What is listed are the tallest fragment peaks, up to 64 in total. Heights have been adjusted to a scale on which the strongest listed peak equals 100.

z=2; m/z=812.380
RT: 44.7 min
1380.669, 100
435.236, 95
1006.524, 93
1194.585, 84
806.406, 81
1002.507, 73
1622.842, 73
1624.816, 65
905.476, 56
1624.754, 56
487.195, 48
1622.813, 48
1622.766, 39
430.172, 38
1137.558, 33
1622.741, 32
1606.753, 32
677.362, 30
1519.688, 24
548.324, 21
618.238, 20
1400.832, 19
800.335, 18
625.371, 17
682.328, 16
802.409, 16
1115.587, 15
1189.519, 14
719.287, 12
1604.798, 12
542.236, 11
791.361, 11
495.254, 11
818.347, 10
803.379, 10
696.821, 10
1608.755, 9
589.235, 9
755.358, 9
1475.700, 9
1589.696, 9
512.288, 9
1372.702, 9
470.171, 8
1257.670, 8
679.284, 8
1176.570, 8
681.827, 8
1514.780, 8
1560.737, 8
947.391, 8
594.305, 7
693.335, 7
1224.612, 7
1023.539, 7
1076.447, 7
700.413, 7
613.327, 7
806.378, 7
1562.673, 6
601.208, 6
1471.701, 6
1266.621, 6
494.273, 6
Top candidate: NEWGMTVEEIPYR
Conf.: 99%
Close rivals: none close
Chemical formula: C72H106N18O23S
Intensity explained: 54%
Bonds covered: 10 of 12
Protein's organism: Chryseobacterium nematophagum
Order not shown by the fragments: P11-R13
Identified fragments: 435.236 is y(3), 548.324 is y(4), 677.362 is y(5), 806.406 is y(6), 905.476 is y(7), 1006.524 is y(8), 1137.558 is y(9), 1194.585 is y(10), 1380.669 is y(11), 755.358 is y(12)(2+), 430.172 is b(3), 487.195 is b(4), 618.238 is b(5), 719.287 is b(6), 818.347 is b(7), 947.391 is b(8), 1076.447 is b(9), 1189.519 is b(10), 495.254 is y(8)-NH3(2+), 1176.570 is y(10)-H2O, 681.827 is y(11)-H2O(2+), 682.328 is y(11)-NH3(2+), 470.171 is b(4)-NH3, 601.208 is b(5)-NH3, 800.335 is b(7)-H2O, 803.379 is prec-H2O(2+)

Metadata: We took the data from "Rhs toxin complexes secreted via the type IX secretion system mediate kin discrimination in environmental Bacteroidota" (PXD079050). The sample derives from Chryseobacterium nematophagum. The sample: material: culture supernatant (secreted proteins); time: overnight culture; extract: TCA precipitation. Protein cleavage by trypsin. Instrument used: timsTOF HT.